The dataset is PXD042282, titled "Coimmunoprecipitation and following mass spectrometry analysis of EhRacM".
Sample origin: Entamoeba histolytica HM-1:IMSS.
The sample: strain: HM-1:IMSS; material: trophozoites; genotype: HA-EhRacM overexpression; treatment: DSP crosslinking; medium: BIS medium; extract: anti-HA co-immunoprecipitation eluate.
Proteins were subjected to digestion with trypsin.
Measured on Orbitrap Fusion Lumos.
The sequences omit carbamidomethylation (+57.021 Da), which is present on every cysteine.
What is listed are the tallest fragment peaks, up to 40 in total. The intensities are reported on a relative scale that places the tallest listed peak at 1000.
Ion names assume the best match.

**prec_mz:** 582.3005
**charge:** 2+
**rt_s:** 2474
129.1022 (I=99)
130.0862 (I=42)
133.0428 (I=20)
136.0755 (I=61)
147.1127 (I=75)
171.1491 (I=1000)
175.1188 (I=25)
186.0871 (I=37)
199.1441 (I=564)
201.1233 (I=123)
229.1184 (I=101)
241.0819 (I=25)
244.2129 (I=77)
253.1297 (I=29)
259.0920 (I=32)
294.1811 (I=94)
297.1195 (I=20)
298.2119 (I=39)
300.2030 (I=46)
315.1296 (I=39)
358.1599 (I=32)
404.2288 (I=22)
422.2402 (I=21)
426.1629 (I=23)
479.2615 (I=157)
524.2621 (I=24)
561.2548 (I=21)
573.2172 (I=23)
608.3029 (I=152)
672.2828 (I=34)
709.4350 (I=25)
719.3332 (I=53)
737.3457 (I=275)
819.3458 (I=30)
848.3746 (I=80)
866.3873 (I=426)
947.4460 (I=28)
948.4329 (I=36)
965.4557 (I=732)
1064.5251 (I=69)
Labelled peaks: 129.10 = y1-H2O, 130.09 = y1-NH3, 147.11 = y1, 171.15 = a2, 186.09 = GQ internal, 199.14 = b2, 201.12 = VE-CO internal, 229.12 = VE internal, 241.08 = EE-H2O internal, 259.09 = EE internal, 294.18 = y2, 297.12 = EGQ-H2O internal, 298.21 = b3, 315.13 = EGQ internal, 358.16 = VEE internal, 404.23 = y3-H2O, 422.24 = y3, 479.26 = y4, 608.30 = y5, 719.33 = y6-H2O, 737.35 = y6, 848.37 = y7-H2O, 866.39 = y7, 947.45 = y8-H2O, 948.43 = y8-NH3, 965.46 = y8, 1064.53 = y9
Shortlist:
1. VVVEEEGQFK | 0.99
Share of listed intensity explained: 91%
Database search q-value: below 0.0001
Protein match: aspartyl aminopeptidase (EHI_021340, C4M049)
Organism: Entamoeba histolytica
Neutral mass: 1162.586 Da
Order taken from the database: none